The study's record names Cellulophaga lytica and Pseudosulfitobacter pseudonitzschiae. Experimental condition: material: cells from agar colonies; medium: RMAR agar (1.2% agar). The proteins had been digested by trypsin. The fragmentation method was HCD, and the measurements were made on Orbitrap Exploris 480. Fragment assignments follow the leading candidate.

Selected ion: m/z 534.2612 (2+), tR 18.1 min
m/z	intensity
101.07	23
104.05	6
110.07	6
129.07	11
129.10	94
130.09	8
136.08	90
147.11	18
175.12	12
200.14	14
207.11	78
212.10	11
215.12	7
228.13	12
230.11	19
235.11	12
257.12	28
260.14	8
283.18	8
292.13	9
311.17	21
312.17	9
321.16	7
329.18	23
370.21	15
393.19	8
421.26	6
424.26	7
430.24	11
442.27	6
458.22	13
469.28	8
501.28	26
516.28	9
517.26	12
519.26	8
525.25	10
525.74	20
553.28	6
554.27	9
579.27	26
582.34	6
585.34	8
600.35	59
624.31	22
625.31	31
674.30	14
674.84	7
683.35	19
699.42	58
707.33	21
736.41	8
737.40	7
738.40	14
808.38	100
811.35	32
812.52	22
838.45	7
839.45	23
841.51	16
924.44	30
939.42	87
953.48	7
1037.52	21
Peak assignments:
  175.12 y1
  393.19 y3
  579.27 y4
  707.33 y5
  808.38 y6
  939.42 y7
  260.14 b2
  525.74 parent-NH3^2
  101.07 imm(Q)
  104.05 imm(M)
Candidates:
1. KMTQWSMR	high
Formula: C45H74N14O12S2
Calculated mass: 1066.5052 Da
Precursor mass error: +2.5 ppm
Intensity explained: 23%
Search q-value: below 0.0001
Protein's organism: Cellulophaga lytica
Neutral mass: 1066.508 Da
Probable co-eluting peptide: GAQIVVATPGR [z=2] - b2 129.07, b3 257.12, b4 370.21, y4 430.24, b5 469.28, y5 501.28, y6 600.35